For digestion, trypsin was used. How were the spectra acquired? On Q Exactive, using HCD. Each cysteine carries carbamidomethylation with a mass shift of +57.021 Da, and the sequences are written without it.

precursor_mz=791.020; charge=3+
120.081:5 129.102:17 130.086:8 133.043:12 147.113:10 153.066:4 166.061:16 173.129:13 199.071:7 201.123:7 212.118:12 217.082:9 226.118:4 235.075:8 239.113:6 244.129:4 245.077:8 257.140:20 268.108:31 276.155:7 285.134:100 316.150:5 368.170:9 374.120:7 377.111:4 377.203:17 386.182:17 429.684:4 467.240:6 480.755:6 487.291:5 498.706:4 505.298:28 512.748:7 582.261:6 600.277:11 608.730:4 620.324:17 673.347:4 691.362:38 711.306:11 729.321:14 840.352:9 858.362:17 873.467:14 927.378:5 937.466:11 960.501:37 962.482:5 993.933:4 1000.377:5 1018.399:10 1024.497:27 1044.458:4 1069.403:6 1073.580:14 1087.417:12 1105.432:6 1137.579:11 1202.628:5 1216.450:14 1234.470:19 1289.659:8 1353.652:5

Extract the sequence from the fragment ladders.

The neutral mass calculated from the precursor m/z 791.020 and charge 3+ is 2370.038 Da.

y ladder, starting at 19.018 for water plus a proton, read from the C-terminus:
y1 147.113: +128.095 = K
y2 276.155: +129.042 = E
y3 377.203: +101.048 = T
y4 505.298: +128.095 = K
y5 620.324: +115.026 = D
y6 691.362: +71.038 = A
y8 937.466: +246.104 = a gap that may be M(+15.99) + V (this step gives no order)
y9 1024.497: +87.031 = S
y10 1137.579: +113.082 = L/I
y12 1353.652: +216.073 = a gap that may be D + T, or E + S (this step gives no order)
Taking the last y ion from MH+ leaves 1017.39 = a gap (residues unknown)

Reading from the N-terminal end, the b series starts at a proton (1.007):
b2 285.134: +284.127 = a gap that may be F + H (this step gives no order)
b3 386.182: +101.048 = T
b5 600.277: +214.095 = a gap that may be D + V (this step gives no order)
b6 729.321: +129.044 = E
b7 858.362: +129.041 = E
b8 1018.399: +160.037 = C(+57.02)
b9 1105.432: +87.033 = S
b10 1234.470: +129.038 = E

So far the sequence reads [284.127]T[214.095]EECSELS[246.104]ADKTEK, with masses in place of the unread parts. L is written for L/I.

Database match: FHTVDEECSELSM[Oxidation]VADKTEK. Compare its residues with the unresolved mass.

FH weighs 284.127, for the gap of 284.127.
VD weighs 214.095, for the gap of 214.095.
M[Oxidation]V weighs 246.104, for the gap of 246.104.
Total: 2370.036 Da calculated, 2370.038 Da from the precursor.

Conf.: confident
Fragment ions:
285.134	b2
691.362	y6
960.501	y9-CH4SO
505.298	y4
1024.497	y9
257.140	a2
1234.470	b10
129.102	y1-H2O
377.203	y3
620.324	y5
858.362	b7
386.182	b3
729.321	b6
873.467	y8-CH4SO
1216.450	b10-H2O
1073.580	y10-CH4SO
173.129	internal TV-CO
1087.417	b9-H2O
133.043	imm. C(cam)
937.466	y8
1137.579	y10
711.306	b6-H2O
600.277	b5
1018.399	b8
147.113	y1
840.352	b7-H2O
217.082	internal SE
368.170	b3-H2O
130.086	y1-NH3
235.075	internal SM[Oxidation]
245.077	internal DE
1289.659	y12-CH4SO
199.071	internal SE-H2O
201.123	internal TV
374.120	internal DEE
276.155	y2
512.748	y9++
1105.432	b9
239.113	internal HT
467.240	b4-H2O
480.755	y9-CH4SO++
1202.628	y11-CH4SO
1353.652	y12
120.081	imm. F
487.291	y4-H2O
316.150	internal TVD
1000.377	b8-H2O
377.111	internal ECS
673.347	y6-H2O
429.684	b7++
244.129	internal DK
608.730	b10-H2O++